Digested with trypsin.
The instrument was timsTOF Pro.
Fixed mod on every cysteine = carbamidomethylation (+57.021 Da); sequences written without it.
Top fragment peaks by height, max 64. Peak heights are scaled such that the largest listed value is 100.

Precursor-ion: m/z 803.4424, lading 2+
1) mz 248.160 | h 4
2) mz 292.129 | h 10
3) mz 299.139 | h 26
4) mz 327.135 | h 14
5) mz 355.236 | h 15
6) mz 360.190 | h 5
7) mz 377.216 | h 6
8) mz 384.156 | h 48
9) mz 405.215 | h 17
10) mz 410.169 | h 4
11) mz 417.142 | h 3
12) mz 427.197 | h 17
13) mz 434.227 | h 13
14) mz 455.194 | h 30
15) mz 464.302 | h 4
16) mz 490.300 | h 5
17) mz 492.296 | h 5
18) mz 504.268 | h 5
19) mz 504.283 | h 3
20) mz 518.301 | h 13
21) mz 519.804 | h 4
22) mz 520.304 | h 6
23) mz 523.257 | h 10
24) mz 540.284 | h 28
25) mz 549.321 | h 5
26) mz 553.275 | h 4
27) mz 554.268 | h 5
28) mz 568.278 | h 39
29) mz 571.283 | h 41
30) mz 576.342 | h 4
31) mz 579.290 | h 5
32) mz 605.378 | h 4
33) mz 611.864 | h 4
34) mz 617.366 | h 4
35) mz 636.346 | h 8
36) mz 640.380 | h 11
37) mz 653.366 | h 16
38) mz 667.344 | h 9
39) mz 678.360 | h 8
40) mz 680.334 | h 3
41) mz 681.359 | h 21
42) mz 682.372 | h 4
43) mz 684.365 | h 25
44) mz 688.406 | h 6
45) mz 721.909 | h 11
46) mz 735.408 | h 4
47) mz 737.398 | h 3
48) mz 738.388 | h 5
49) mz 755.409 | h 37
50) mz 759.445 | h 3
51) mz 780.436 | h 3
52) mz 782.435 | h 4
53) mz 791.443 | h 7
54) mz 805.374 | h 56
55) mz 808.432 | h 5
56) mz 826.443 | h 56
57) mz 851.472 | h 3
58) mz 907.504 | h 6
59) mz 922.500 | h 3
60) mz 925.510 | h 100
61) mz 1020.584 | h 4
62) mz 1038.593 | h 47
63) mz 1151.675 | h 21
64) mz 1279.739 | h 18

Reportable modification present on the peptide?
No modification to report.

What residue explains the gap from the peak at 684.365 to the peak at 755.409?
That is a gap of 71.044, so it matches alanine (A) (residue mass 71.037).

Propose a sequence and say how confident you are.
{"YYGALIVAALHGETK": "secure"}

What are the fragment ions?
248.160 y2, 292.129 YGA internal, 299.139 a2, 327.135 b2, 355.236 GALI internal, 384.156 b3, 405.215 y8-17(2+), 427.197 a4, 434.227 y4, 455.194 b4, 519.804 y10(2+), 540.284 a5, 553.275 y5-18, 568.278 b5, 571.283 y5, 576.342 y11(2+), 611.864 y12(2+), 640.380 y13(2+), 653.366 a6, 667.344 y6-17, 681.359 b6, 684.365 y6, 721.909 y14(2+), 737.398 y7-18, 738.388 y7-17, 755.409 y7, 780.436 b7, 808.432 y8-18, 826.443 y8, 851.472 b8, 907.504 y9-18, 922.500 b9, 925.510 y9, 1020.584 y10-18, 1038.593 y10, 1151.675 y11, 1279.739 y13

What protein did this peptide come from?
SAM domain-containing protein (EDS130_LOCUS39850, A0A815PZ21, Adineta ricciae), residues 875 to 889 (not unique: other genes encoding it, 2).

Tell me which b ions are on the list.
b2, b3, b4, b5, b6, b7, b8 and b9.

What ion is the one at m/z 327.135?
The peak at m/z 327.135 belongs to b2, i.e. the first 2 residues (YY), charge 1+.